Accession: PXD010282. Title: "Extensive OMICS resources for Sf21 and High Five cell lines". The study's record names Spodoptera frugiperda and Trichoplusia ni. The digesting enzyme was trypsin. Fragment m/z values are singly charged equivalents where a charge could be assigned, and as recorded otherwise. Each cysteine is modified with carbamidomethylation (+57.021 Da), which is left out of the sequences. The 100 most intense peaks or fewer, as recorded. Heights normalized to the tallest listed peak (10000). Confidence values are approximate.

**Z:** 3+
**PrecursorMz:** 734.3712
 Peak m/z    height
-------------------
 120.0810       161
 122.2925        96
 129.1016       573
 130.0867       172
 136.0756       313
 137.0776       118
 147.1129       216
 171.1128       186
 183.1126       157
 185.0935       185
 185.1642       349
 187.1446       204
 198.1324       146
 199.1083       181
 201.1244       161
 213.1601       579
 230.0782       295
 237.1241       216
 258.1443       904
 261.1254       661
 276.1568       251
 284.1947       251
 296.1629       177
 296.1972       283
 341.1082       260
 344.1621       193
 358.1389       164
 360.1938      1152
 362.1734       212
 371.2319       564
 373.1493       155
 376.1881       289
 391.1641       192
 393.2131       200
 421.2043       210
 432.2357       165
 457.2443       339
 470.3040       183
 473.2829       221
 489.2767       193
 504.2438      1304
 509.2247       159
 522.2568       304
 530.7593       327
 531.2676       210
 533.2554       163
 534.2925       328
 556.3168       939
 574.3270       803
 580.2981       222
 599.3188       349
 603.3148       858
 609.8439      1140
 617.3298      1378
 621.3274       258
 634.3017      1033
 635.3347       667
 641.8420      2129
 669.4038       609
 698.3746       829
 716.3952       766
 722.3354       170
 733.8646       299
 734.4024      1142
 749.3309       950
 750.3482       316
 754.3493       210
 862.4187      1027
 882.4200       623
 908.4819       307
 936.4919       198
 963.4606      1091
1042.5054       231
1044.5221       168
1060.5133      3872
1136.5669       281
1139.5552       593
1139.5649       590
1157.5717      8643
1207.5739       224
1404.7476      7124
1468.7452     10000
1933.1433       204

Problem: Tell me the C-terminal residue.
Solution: That is lysine (K).

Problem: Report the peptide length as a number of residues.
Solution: 20 residues.

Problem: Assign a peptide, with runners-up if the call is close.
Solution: VLM[Oxidation]LTLQNDPPTLDTGAEEK, 99%

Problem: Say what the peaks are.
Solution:
ion	m/z
y1	147.1129
y2	276.1568
y5	533.2554
y6	634.3017
y7	749.3309
y8	862.4187
y9	963.4606
y10	1060.5133
y10^2	530.7593
y11	1157.5717
b2	213.1601
b3	360.1938
b4	473.2829
b5	574.3270
b9	1044.5221
y1-H2O	129.1016
y1-NH3	130.0867
y2-H2O	258.1443
y10-H2O	1042.5054
y10-NH3^2	522.2568
y11-H2O	1139.5552
b3-CH4SO	296.1972
b5-H2O	556.3168
b6-H2O	669.4038
a2	185.1642
int. PPT	296.1629
int. M[Oxidation]LT-H2O	344.1621
int. M[Oxidation]LT	362.1734

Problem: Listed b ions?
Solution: b2, b3, b4, b5 and b9.